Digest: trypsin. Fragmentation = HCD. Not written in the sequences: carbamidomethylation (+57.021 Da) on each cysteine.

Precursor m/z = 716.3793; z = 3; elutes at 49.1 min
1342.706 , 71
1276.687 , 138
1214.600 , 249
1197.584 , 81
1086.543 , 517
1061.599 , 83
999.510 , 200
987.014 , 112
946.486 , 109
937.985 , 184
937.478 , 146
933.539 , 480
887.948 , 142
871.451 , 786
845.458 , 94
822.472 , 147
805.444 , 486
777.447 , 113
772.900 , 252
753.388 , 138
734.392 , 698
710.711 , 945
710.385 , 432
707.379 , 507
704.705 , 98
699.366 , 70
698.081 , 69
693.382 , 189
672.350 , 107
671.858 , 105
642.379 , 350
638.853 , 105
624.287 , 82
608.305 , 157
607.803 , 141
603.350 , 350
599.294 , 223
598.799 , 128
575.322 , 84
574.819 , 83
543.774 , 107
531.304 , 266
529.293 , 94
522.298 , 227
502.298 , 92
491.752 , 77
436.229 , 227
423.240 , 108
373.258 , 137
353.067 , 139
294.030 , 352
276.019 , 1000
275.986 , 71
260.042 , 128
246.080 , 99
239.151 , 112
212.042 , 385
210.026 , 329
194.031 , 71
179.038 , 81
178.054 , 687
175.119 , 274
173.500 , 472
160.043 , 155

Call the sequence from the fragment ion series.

In neutral form, the 3+ precursor at m/z 716.3793 has a mass of 2146.116 Da.

y fragments, read from the C-terminus, starting with one water and one proton (19.018):
y1 175.119: +156.101 = R
y3 373.258: +198.139 = possibly V + V
y4 502.298: +129.040 = E
y5 603.350: +101.052 = T
y6 734.392: +131.042 = M
y7 871.451: +137.059 = H
y8 999.510: +128.059 = Q
y9 1086.543: +87.033 = S
y10 1214.600: +128.057 = Q
y11 1342.706: +128.106 = K
From the final y ion to the whole peptide (MH+): 804.42 = an unassigned stretch

Reading from the N-terminal end, the b series starts at a proton (1.007):
b ion 529.293: +528.286 = an unassigned stretch
b ion 642.379: +113.086 = L/I
b ion 805.444: +163.065 = Y
b ion 933.539: +128.095 = K
b ion 1061.599: +128.060 = Q
b ion 1276.687: +215.088 = possibly N + T, or Q + S (order not shown)

The steps fix <528.286>LYKQSQHMTE<198.139>R, where a mass stands for residues that they leave open. Read L as L or I.

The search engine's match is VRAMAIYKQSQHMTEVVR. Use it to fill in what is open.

VRAMA weighs 528.284, for the gap of 528.286.
VV weighs 198.137, for the gap of 198.139.
Calculated mass 2146.114 Da; observed 2146.116 Da.

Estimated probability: 0.99
Marked peaks:
175.119 → y1
239.151 → b2-NH3
373.258 → y3
436.229 → y7++
502.298 → y4
522.298 → b9-H2O++
529.293 → b5
531.304 → b9++
543.774 → y9++
574.819 → b10++
575.322 → b10++ isotope
598.799 → y10-H2O++
599.294 → y10-NH3++
603.350 → y5
607.803 → y10++
608.305 → y10++ isotope
638.853 → b11++
642.379 → b6
671.858 → y11++
707.379 → b12++
710.385 → prec-H2O+++
710.711 → prec-NH3+++
734.392 → y6
753.388 → y12++
772.900 → b13++
777.447 → a7
805.444 → b7
871.451 → y7
887.948 → b15++
933.539 → b8
937.478 → b16++
937.985 → b16++ isotope
946.486 → y16++
987.014 → b17++
999.510 → y8
1061.599 → b9
1086.543 → y9
1197.584 → y10-NH3
1214.600 → y10
1276.687 → b11
1342.706 → y11